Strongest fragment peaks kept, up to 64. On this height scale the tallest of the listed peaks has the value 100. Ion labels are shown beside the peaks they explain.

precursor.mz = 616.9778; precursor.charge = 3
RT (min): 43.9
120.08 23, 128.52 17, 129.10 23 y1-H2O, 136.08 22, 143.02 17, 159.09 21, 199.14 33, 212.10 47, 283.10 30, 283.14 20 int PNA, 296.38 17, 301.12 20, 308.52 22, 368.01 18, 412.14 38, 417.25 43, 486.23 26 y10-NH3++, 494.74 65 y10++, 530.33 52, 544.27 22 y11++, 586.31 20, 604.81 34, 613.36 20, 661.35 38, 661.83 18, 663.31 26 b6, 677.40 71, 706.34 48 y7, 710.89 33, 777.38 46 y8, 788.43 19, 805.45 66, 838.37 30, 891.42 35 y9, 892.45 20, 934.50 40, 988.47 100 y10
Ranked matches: {"MMVTSLVVPNAGDQGTTK": 0.90}
Mods: none; Molecular formula: C77H133N21O27S2; Calculated mass: 1847.9121 Da; Mass error: -0.3 ppm; Matched intensity: 33%; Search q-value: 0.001

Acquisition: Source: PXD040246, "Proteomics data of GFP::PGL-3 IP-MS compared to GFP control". Species: Caenorhabditis elegans. The peptides result from digestion with trypsin. Instrument = Orbitrap Exploris 480; fragmentation = HCD.